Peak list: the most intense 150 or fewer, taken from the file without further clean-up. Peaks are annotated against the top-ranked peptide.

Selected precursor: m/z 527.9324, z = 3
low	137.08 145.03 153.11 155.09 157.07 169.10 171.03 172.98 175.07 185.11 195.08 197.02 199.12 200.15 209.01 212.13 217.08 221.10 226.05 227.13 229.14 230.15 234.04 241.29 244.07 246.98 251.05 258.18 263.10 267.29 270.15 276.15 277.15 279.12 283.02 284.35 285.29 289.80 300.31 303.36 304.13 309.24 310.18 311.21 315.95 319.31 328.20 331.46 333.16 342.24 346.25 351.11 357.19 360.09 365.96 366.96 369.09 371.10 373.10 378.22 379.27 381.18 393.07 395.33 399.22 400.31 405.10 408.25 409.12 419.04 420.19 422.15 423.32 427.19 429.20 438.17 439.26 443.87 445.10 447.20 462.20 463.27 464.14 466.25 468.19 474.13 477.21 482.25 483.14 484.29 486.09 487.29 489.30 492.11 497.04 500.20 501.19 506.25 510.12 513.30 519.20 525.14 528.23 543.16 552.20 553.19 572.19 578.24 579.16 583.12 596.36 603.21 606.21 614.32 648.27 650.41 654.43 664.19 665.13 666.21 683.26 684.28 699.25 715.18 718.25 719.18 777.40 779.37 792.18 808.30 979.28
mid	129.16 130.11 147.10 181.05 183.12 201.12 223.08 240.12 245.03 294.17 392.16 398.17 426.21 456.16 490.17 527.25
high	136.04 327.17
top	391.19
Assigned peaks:
147.10	y1
294.17	y2
391.19	y3
258.18	b2
614.32	b5
129.16	y1-H2O
240.12	b2-H2O
369.09	b3-H2O
483.14	b4-H2O
490.17	y4 or b8^2+
596.36	b10^2+ or b5-H2O
718.25	y6 or b12^2+
136.04	immonium Y
392.16	y3 13C
Likeliest peptide: EKENLSYDLVPM(ox)K [very high, 99%]
PTMs: oxidation on M12 | Precursor error: -0.2 ppm | Explained intensity: 26% | Bonds covered: 5 of 12 | Protein match: Heat shock protein 105 kDa (Hsph1, Q66HA8) | Neutral mass: 1580.775 Da | Stretches of unproven order: E1-K2, E3-L5, S6-V10

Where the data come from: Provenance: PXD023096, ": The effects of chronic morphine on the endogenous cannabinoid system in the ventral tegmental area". Sample origin: Rattus norvegicus. The study asks how repeated (sustained) morphine exposure alters the endogenous cannabinoid system in the rat ventral tegmental area. Ventral tegmental area tissue from rats given morphine or saline twice daily for five days was compared by label-free proteomics: eight rats, each lane cut into seven gel slices. The instrument was Orbitrap Fusion Lumos. Fragment tolerance: 0.5 m/z.